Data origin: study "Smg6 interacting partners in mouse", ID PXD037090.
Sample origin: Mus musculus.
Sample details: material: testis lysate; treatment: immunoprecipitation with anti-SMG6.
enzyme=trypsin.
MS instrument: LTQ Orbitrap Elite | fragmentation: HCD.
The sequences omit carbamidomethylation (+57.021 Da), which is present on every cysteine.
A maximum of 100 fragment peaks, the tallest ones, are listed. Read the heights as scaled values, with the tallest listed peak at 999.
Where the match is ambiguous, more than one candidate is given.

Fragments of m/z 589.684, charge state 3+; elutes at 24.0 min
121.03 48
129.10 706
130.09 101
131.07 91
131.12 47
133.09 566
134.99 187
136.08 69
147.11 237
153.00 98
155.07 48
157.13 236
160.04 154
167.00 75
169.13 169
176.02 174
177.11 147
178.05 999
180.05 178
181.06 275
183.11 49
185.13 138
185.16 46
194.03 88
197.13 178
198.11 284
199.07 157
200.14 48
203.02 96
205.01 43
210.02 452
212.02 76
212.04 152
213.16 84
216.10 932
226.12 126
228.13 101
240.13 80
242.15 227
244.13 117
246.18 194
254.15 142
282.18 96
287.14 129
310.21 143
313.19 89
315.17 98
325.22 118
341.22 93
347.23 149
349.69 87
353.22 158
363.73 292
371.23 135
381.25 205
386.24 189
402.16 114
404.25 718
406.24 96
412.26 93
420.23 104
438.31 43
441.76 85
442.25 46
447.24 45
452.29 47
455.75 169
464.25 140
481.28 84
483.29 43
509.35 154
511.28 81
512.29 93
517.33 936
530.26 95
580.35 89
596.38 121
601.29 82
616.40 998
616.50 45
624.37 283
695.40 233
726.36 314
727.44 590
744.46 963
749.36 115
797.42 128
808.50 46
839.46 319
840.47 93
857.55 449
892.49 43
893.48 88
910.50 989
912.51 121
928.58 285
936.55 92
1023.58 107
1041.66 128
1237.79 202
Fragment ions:
- 147.11: y1
- 246.18: y2
- 347.23: y3
- 404.25: y4
- 517.33: y5
- 616.40: y6
- 744.46: y7
- 857.55: y8
- 928.58: y9
- 1041.66: y10
- 1237.79: y12
- 216.10: b2
- 287.14: b3
- 402.16: b4
- 530.26: b5
- 839.46: b8
- 420.23: b8^2
- 910.50: b9
- 455.75: b9^2
- 1023.58: b10
- 512.29: b10^2
- 129.10: y1-H2O
- 130.09: y1-NH3
- 386.24: y4-H2O
- 363.73: y7-H2O^2
- 199.07: b2-NH3
- 892.49: b9-H2O
- 447.24: b9-NH3^2
- 157.13: int(LA-CO)
- 169.13: int(PV-CO)
- 185.13: int(LA)
- 185.16: int(VL-CO)
- 197.13: int(PV)
- 200.14: int(QV-CO)
- 213.16: int(VL)
- 228.13: int(QV)
- 242.15: int(IQ)
- 244.13: int(DK)
- 310.21: int(PVL)
- 313.19: int(AIQ)
- 315.17: int(ADK)
- 325.22: int(KPV)
- 341.22: int(IQV)
- 371.23: int(VLGT)
- 381.25: int(PVLA)
- 412.26: int(AIQV)
- 438.31: int(KPVL)
Call: SQADKPVLAIQVLGTVK, probability 99%
Mods: none; Chemical formula: C79H139N21O24; Bonds covered: 14 of 16; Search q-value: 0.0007; From protein: Y-box-binding protein 2 (Ybx2, Q9Z2C8); Precursor neutral mass: 1766.030 Da